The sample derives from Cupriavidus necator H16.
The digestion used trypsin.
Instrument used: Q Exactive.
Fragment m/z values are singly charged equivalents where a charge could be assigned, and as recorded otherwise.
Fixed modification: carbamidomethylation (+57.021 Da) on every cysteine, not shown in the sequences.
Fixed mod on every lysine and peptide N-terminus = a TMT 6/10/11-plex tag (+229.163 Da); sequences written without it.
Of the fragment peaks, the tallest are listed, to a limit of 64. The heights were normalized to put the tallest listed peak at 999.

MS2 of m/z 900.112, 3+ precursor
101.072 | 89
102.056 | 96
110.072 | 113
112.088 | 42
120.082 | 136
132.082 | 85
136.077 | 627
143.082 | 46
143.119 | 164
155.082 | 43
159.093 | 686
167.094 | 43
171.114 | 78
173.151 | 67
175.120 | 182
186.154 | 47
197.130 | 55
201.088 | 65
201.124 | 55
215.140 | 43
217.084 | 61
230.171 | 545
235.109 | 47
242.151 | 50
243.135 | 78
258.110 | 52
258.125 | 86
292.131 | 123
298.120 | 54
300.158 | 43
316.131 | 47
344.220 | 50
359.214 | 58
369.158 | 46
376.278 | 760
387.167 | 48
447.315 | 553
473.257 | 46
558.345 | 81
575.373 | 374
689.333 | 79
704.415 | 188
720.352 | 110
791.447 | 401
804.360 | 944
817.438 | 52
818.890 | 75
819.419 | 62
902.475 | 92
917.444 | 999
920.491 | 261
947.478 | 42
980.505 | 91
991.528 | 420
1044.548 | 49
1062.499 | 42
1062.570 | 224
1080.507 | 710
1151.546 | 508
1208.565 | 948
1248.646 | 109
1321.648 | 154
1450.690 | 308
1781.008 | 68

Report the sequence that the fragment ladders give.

Precursor record: m/z 900.112 | charge 3+ | neutral mass 2697.314 Da.

We read the y series from the C-terminus, starting from water plus a proton (19.018):
y1 376.278: +357.260 = K(+229.16)
y2 447.315: +71.037 = A
y3 575.373: +128.058 = Q
y4 704.415: +129.042 = E
y5 791.447: +87.032 = S
y6 920.491: +129.044 = E
y7 991.528: +71.037 = A
y8 1062.570: +71.042 = A
y9 1248.646: +186.076 = W
What remains between the final y ion and the whole peptide (MH+)? 1449.68 = an unassigned stretch

In the b series, reading runs from the N-terminus and begins at a proton (1.007):
b1 359.214: +358.207 = E with the terminal +229.16
b2 473.257: +114.043 = N
b4 689.333: +216.076 = maybe D + T, or E + S; order not shown
b5 804.360: +115.027 = D
b6 917.444: +113.084 = L/I
b7 1080.507: +163.063 = Y
b8 1151.546: +71.039 = A
b9 1208.565: +57.019 = G
b10 1321.648: +113.083 = L/I
b11 1450.690: +129.042 = E

Result: EN(216.076 Da)DLYAGLEWAAESEQAK, incomplete where a mass is shown. Leu and Ile weigh the same, so both are written L.

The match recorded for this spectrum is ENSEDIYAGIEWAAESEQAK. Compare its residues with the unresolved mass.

The gap of 216.076 is SE, calculated 216.075.
Calculated mass 2697.318 Da; observed 2697.314 Da.

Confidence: 0.99
Annotation: y1 (376.278), y2 (447.315), y3 (575.373), y4 (704.415), y5 (791.447), y6 (920.491), y7 (991.528), y8 (1062.570), y9 (1248.646), b1 (359.214), b2 (473.257), b4 (689.333), b5 (804.360), b6 (917.444), b7 (1080.507), b8 (1151.546), b9 (1208.565), b10 (1321.648), b11 (1450.690), y3-NH3 (558.345), y6-H2O (902.475), y8-H2O (1044.548), b7-H2O (1062.499), internal AA (143.082), internal GI-CO (143.119), internal GI (171.114), internal AE (201.088), internal IE-CO (215.140), internal SE (217.084), internal YA (235.109), internal AGI (242.151), internal IE (243.135), internal EQ (258.110), internal WA (258.125), internal YAG (292.131), internal EW-H2O (298.120), internal GIE (300.158), internal EW (316.131), internal EWA-H2O (369.158), internal EWA (387.167), imm Q (101.072), imm E (102.056), imm Y (136.077), imm W (159.093), tag ion (230.171)